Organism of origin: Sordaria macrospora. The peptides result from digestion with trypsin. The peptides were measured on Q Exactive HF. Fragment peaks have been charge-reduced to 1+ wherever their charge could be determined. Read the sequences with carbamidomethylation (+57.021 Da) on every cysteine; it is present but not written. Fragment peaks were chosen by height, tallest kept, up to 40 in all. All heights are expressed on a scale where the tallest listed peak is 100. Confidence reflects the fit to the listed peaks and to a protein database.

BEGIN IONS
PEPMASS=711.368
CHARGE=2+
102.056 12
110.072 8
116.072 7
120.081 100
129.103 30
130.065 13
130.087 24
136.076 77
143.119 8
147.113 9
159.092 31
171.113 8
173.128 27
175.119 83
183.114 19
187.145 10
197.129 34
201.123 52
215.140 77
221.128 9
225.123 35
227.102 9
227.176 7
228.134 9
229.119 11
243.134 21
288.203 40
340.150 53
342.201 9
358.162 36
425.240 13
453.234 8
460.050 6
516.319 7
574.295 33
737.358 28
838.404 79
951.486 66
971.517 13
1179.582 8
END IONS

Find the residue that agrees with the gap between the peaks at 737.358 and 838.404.
The step is 101.046; threonine (T) has residue mass 101.048 and matches it.

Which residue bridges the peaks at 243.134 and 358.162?
The residue matching the gap of 115.028 is aspartate (D), residue mass 115.027.

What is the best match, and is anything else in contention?
ELDILTYGNIDR
Posterior probability: 98%
Runners-up: nothing close

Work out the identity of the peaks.
102.056 = a1, 136.076 = imm(Y), 175.119 = y1, 201.123 = internal LD-CO, 215.140 = a2, 225.123 = b2-H2O, 227.176 = internal IL, 228.134 = internal NI, 229.119 = internal LD, 243.134 = b2, 340.150 = b3-H2O, 342.201 = internal LDI, 358.162 = b3, 453.234 = b4-H2O, 574.295 = y5, 737.358 = y6, 838.404 = y7, 951.486 = y8

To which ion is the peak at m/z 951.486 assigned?
The ion observed at m/z 951.486 is y8. It represents the last 8 residues (LTYGNIDR), charge 1+.

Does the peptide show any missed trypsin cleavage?
No site was missed.